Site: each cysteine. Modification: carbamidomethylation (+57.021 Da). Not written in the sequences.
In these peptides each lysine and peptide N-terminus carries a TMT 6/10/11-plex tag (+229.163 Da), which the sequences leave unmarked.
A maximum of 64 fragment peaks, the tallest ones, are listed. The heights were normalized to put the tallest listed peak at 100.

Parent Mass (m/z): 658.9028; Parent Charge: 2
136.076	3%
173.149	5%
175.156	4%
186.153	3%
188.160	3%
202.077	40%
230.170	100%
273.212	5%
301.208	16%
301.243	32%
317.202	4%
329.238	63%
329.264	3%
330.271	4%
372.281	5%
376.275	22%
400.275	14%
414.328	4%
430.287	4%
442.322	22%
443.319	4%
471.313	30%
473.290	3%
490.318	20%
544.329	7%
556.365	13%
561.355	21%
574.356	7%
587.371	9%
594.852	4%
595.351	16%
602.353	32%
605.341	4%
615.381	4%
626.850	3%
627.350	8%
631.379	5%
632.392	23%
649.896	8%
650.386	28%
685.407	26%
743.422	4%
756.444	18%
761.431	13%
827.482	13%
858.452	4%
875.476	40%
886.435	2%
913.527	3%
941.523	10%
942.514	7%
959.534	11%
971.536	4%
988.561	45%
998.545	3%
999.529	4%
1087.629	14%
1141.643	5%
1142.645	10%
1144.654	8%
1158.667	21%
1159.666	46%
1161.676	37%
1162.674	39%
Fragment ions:
y1 +K	376.275
y2 +N	490.318
y3 +A	561.355
y4 +A	632.392
y5 +E	761.431
y6 +N	875.476
y7 +I	988.561
b1 +V	329.238
b2 +I	442.322
b3 +N	556.365
b4 +E	685.407
b5 +A	756.444
b6 +A	827.482
b7 +N	941.523
y2-NH3	473.290
y3-NH3	544.329
y5-H2O	743.422
y6-NH3	858.452
y7-NH3	971.536
a1	301.243
a2	414.328
a7	913.527
p-H2O(2+)	649.896
p-NH3(2+)	650.386
tag ion	230.170
Hits:
  VINEAANK (confidence 0.99)
Molecular formula: C52[13C]8H103N13[15N]2O17 | Precursor error: +3.4 ppm | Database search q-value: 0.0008 | Residues whose order the peaks leave open: none

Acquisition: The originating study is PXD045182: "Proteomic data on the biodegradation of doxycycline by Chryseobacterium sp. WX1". The sample was obtained from Chryseobacterium sp. P567. Sample conditions: strain: WX1; material: cells; time: 24 h; medium: doxycycline degradation medium. Proteins were proteolysed with trypsin. How were the spectra acquired? On Orbitrap Exploris 480, using HCD.